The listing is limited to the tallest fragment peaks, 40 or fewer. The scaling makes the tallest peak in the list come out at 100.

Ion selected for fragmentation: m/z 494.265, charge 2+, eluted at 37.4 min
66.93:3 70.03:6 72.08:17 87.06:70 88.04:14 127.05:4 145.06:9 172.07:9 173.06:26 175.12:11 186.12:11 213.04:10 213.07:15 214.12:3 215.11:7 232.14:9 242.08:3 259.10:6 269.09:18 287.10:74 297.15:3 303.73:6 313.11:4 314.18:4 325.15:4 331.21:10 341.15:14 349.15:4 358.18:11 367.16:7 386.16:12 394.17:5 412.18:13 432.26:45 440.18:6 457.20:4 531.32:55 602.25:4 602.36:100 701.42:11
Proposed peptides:
* DGNVAVTVGR (confident, 99%)
PTMs: none
Calculated mass: 986.5145 Da
Cleavages seen: 8 of 9
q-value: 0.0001
Precursor neutral mass: 986.515 Da
Identified fragments:
72.08  imm. V
87.06  imm. N
88.04  a1
145.06  a2
172.07  internal-GN
173.06  b2
175.12  y1
186.12  internal-NV-CO
214.12  internal-NV
215.11  y2-NH3
232.14  y2
259.10  a3
269.09  b3-H2O
287.10  b3
314.18  y3-NH3
331.21  y3
386.16  b4
432.26  y4
440.18  b5-NH3
457.20  b5
531.32  y5
602.36  y6
701.42  y7

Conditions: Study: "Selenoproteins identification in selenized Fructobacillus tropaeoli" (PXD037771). The analysed material came from Fructobacillus tropaeoli. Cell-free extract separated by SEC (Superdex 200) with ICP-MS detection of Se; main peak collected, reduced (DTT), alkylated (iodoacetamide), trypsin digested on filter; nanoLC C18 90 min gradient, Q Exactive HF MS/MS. Sample details: strain: CRL 2034; material: cell-free extract; medium: MRSf; time: 24 h growth; extract: size-exclusion chromatography selenium peak fraction, trypsin digest. Proteolytic enzyme: trypsin. Acquired on Q Exactive HF with HCD.